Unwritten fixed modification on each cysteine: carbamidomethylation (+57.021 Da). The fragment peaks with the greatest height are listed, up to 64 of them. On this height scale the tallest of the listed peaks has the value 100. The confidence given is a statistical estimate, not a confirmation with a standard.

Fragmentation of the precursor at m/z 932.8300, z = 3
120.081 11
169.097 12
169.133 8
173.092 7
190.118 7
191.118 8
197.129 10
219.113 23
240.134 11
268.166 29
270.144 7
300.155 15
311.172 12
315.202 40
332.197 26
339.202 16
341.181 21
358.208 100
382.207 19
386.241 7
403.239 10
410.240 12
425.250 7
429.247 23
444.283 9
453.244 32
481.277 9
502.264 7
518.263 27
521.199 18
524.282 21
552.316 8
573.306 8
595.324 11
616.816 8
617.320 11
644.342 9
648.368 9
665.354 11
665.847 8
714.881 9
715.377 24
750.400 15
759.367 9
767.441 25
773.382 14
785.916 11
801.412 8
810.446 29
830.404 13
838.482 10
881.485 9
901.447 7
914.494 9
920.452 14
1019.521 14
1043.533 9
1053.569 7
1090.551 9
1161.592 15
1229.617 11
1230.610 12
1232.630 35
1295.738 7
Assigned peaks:
* 315.202 = y3
* 1232.630 = b13
* 453.244 = int PAAAAA
* 268.166 = int APV
* 518.263 = b5
* 332.197 = b3
* 767.441 = y9
* 219.113 = b2
* 341.181 = int TAAP
* 382.207 = int PAAAA
* 339.202 = int AAPV
* 1161.592 = b12
* 300.155 = int LAD
* 1019.521 = b10
* 773.382 = b8
* 920.452 = b9
* 311.172 = int AAAP
* 120.081 = imm. F
* 240.134 = int AAP
* 838.482 = y10
* 403.239 = b4
* 1090.551 = b11
* 191.118 = a2
* 573.306 = int PSAFVA
* 386.241 = y4
* 502.264 = int PSAFV
Proposed peptide: AFLADPSAFVAAAPVAADTTAAPAAAAAPAK, 0.90
Modifications: none | Monoisotopic mass: 2795.4494 Da | Mass error: +6.7 ppm | Protein: Putative ribosomal protein uL10-like (RPLP0P6, Q8NHW5) | Position in protein: 267-297 | Protein's organism: Homo sapiens | Neutral mass: 2795.468 Da | Order not fixed by the main ion series: A1-F2, P6-A8, P14-A21, P23-A27, P29-K31

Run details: Biological source: Homo sapiens. Experimental condition: run type: fraction series; strain: HEK293; material: cells; fraction: 03. The protease here was trypsin. Dissociation method: HCD.